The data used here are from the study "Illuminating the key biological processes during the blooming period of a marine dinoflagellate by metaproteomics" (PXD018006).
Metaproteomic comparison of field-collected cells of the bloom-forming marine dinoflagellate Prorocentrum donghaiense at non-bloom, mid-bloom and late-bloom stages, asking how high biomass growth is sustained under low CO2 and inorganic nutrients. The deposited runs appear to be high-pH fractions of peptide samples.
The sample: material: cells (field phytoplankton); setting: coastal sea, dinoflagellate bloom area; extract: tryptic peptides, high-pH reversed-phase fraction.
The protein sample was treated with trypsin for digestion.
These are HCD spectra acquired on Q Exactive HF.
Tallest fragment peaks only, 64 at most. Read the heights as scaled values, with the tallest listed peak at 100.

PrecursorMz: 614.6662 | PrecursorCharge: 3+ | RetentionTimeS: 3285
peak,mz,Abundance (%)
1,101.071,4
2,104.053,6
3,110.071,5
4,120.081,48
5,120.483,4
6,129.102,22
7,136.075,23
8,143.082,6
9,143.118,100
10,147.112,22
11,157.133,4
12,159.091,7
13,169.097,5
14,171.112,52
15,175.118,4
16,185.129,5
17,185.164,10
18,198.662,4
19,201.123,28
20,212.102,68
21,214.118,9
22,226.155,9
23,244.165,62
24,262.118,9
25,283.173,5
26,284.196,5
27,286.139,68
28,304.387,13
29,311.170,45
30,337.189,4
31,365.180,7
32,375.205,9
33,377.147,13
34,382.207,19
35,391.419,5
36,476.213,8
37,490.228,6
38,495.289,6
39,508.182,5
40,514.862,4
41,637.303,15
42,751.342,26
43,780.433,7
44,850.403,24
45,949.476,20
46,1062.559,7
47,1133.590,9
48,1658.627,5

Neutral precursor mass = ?
1840.977 Da, i.e. (m/z − 1.00728) × 3.

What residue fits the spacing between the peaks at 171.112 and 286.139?
Measured gap 115.027 versus residue mass 115.027: a match to aspartate (D).

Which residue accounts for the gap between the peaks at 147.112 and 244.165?
The step is 97.053; proline (P) has residue mass 97.053 and matches it.

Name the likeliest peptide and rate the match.
1. GLDIPNVALVVNFDMPK	confident, 99%

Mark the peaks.
104.053 is imm M | 120.081 is imm F | 129.102 is y1-H2O | 143.118 is a2 | 147.112 is y1 | 157.133 is internal AL-CO | 171.112 is b2 | 185.129 is internal AL | 212.102 is internal PN | 214.118 is internal NV | 226.155 is y2-H2O | 244.165 is y2 | 262.118 is internal NF | 284.196 is internal VAL | 286.139 is b3 | 311.170 is internal PNV | 375.205 is y3 | 377.147 is internal NFD | 382.207 is internal PNVA | 476.213 is internal VNFD | 490.228 is y4 | 495.289 is internal PNVAL | 508.182 is internal NFDM | 637.303 is y5 | 751.342 is y6 | 780.433 is b8 | 850.403 is y7 | 949.476 is y8 | 1062.559 is y9 | 1133.590 is y10

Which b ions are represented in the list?
b2, b3 and b8.